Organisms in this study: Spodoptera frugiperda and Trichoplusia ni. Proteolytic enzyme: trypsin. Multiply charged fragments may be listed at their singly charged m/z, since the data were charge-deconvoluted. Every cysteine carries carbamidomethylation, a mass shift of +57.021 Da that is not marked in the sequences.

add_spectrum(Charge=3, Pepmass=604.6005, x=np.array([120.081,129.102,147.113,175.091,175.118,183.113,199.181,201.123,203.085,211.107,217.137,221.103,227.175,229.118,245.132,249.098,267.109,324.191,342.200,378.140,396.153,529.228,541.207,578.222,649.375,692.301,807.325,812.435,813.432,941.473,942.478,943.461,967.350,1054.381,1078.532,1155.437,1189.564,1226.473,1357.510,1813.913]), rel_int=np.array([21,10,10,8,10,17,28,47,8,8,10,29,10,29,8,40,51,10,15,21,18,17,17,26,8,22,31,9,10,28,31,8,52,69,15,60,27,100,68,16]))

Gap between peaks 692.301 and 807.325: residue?
The step is 115.024; aspartate (D) has residue mass 115.027 and matches it.

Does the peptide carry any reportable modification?
No, none.

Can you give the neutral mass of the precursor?
Taking the proton mass 1.00728 off the m/z and then multiplying by 3 gives 1810.780 Da.

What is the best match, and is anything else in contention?
EVIIMATSCDYCGHR
Match confidence: confident

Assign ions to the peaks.
MA-CO internal 175.09 | y1 175.12 | II-CO internal 199.18 | a2 201.12 | MA internal 203.09 | b2-H2O 211.11 | IM-CO internal 217.14 | II internal 227.18 | b2 229.12 | IM internal 245.13 | b3-H2O 324.19 | b3 342.20 | y4 529.23 | y9++ 578.22 | y5 692.30 | y6 807.33 | y7 967.35 | y8 1054.38 | y9 1155.44 | y10 1226.47 | y11 1357.51

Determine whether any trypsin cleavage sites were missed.
No, none.